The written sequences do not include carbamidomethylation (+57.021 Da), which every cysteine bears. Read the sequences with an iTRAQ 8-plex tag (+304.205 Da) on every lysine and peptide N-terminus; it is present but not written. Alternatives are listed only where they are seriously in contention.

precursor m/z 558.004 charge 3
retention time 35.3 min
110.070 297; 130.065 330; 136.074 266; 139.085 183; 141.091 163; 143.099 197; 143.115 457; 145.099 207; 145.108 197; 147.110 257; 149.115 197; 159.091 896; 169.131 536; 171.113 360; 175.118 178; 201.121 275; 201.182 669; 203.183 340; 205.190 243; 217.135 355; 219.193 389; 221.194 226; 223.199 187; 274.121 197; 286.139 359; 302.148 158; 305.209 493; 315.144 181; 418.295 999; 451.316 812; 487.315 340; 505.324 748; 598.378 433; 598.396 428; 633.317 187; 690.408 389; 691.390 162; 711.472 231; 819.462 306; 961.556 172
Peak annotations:
159.091 → Imm-W
305.209 → cleaved tag
418.295 → b1
451.316 → y1
487.315 → b2-H2O
505.324 → b2
598.378 → y2
711.472 → y3
819.462 → b4
Peptide candidates:
1. ISWQAAIFK - very strong
Mods: only the fixed ones
Molecular formula: C66[13C]14H126N18[15N]2O18
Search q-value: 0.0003
Neutral mass: 1670.990 Da

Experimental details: The biological material was derived from Felis catus. Conditions of this sample: time: 7 days post-infection. Enzymatic digestion was performed using trypsin. The mass spectrometer used for acquisition was TripleTOF 5600.